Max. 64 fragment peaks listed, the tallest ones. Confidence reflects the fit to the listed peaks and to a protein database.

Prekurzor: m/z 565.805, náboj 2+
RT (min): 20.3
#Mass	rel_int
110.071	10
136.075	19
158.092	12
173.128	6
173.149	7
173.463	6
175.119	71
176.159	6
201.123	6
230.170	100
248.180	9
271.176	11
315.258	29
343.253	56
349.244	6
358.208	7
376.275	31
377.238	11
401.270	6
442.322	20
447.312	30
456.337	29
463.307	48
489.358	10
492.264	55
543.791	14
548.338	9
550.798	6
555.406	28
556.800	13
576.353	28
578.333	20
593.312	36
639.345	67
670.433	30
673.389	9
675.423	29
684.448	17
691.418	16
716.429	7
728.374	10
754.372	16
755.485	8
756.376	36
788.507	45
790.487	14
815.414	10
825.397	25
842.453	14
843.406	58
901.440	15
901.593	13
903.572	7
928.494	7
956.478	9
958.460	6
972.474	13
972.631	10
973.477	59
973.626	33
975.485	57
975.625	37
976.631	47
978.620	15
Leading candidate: [TMT6plex]-FN[Deamidated]TYSIR, 0.99
Matched intensity: 37%
Backbone bonds with an ion: 6 of 6
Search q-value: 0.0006
From protein: Putative FAD binding protein (CTHT_0046740, G0S9Q6)
Location: 72-78
Protein's organism: Chaetomium thermophilum
Labelled peaks:
imm Y	136.075
y1-17	158.092
y1	175.119
whole tag	230.170
y2-17	271.176
a1	349.244
y3-17	358.208
b1	377.238
b2	492.264
precursor-18^2	556.800
b3	593.312
y5	639.345
y6	754.372
b4	756.376
a5	815.414
b5-18	825.397
b5	843.406

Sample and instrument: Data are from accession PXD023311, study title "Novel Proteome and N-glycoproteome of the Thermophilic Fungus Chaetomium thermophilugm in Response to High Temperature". Taxonomy: Thermochaetoides thermophila. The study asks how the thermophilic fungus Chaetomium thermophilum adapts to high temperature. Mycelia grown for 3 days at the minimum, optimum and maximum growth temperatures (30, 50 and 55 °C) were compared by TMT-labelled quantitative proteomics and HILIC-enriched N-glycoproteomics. Sample details: strain: CGMCC 3.17990; material: mycelium; medium: CCM medium; time: 3 days growth; temperature: 30, 50 and 55 °C mixed in one TMT set; fraction: 10. Protease: trypsin. Data were collected with HCD fragmentation on Q Exactive Plus.